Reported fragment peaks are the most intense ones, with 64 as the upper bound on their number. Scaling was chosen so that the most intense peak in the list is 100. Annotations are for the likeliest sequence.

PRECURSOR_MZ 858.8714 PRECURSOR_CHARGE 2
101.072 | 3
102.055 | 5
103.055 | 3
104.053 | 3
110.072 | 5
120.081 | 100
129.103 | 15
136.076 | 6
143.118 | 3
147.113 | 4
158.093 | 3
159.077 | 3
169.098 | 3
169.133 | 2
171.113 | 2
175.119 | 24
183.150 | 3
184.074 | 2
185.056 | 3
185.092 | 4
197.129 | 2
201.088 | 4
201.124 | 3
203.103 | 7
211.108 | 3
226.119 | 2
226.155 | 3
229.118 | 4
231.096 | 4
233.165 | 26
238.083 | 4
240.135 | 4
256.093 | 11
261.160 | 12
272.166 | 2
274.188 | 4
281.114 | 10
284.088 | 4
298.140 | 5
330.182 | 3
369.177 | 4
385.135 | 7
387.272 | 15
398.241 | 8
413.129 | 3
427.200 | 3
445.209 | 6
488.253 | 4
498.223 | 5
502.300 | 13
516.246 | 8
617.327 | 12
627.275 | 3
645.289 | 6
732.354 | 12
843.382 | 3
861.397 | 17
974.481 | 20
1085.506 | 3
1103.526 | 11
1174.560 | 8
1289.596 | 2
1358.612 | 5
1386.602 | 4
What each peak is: 120.081 is imm(F) | 233.165 is a2 | 175.119 is y1 | 974.481 is y8 | 861.397 is y7 | 387.272 is y3 | 502.300 is y4 | 732.354 is y6 | 261.160 is b2 | 617.327 is y5 | 1103.526 is y9 | 516.246 is b5-H3PO4 | 1174.560 is y10 | 445.209 is b4-H3PO4 | 1358.612 is y12-H3PO4 | 102.055 is imm(E) | 274.188 is y2 | 201.088 is int. AE | 229.118 is int. DL | 330.182 is b3-H3PO4 | 843.382 is y7-H2O | 1085.506 is y9-H2O | 158.093 is y1-NH3 | 201.124 is int. DL-CO | 1289.596 is y11
Shortlist:
1) FLS(+79.97)DAELEDDDLVR, probability 99%
Mods: phosphorylation on S3
Calculated mass: 1715.7291 Da
Error: -0.5 ppm
Bonds covered: 12 of 13
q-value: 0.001
From protein: Chromo domain-containing protein (NCU08362, V5IQU3)
Location: 3-16
Taxon: Neurospora crassa
Neutral mass: 1715.728 Da
Termini: one end was not made by the enzyme
Residues whose order the peaks leave open: F1-L2

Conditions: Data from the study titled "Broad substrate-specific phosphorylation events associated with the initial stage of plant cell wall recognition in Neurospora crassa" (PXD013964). Sample species: Neurospora crassa. Enzyme: trypsin. The mass spectrometer was Q Exactive.